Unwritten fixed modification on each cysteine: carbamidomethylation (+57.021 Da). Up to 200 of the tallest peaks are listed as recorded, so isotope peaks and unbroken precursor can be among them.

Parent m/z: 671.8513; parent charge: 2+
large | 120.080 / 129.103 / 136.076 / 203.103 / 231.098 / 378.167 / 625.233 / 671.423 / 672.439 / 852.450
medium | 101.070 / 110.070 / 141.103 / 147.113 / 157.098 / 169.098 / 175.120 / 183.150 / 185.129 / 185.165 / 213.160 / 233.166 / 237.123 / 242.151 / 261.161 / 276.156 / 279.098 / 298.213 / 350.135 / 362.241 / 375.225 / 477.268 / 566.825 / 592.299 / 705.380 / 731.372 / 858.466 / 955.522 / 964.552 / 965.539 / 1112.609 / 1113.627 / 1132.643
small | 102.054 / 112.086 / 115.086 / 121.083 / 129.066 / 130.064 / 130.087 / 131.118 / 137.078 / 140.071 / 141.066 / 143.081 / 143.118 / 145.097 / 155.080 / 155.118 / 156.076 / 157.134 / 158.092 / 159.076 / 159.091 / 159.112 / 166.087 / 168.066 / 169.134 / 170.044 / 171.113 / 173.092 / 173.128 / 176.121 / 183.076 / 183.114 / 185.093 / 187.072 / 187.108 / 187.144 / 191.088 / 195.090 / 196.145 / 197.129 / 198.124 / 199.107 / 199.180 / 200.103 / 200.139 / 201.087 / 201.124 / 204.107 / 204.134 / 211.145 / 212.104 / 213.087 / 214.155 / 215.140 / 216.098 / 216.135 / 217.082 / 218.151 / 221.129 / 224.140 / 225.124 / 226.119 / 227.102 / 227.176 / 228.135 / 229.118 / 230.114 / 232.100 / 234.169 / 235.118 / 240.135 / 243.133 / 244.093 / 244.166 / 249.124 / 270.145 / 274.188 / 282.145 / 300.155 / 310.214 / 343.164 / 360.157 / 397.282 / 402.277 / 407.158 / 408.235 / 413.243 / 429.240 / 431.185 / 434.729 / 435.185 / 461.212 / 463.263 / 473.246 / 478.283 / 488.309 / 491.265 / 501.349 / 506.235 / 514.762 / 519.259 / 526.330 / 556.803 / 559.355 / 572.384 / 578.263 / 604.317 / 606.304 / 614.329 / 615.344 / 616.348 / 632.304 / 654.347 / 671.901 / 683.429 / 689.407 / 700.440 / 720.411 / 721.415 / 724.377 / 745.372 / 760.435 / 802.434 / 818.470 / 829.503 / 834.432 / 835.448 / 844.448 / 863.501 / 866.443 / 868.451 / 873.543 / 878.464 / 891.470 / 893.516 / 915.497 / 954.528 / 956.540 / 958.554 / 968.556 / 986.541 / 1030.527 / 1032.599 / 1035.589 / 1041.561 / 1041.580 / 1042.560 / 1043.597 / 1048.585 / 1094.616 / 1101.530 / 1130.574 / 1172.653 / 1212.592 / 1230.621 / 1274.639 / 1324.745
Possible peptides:
1. TEFLFLDDSKK: very strong
PTMs: none
Calculated monoisotopic mass: 1341.6816 Da
Cleavages seen: 8 of 10
Taxon: Streptomyces rimosus
Observed mass: 1341.688 Da
Peak assignments:
102.054  imm. E
120.080  imm. F
121.083  imm. F isotope
129.103  y1-H2O
130.087  y1-NH3
147.113  y1
203.103  a2
204.107  a2 isotope
213.087  b2-H2O
231.098  b2
232.100  b2 isotope
360.157  b3-H2O
362.241  y3
378.167  b3
473.246  b4-H2O
477.268  y4
556.803  y9^2
592.299  y5
705.380  y6
834.432  y7-H2O
852.450  y7
965.539  y8
1112.609  y9

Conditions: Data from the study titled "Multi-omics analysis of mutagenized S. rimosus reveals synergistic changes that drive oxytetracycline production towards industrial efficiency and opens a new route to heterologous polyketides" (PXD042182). Species: Streptomyces rimosus subsp. rimosus. Recorded for this sample: material: cells. Enzymatic digestion was performed using trypsin. Instrument: Q Exactive HF. The software merged each recognised isotope cluster into one peak at charge 1.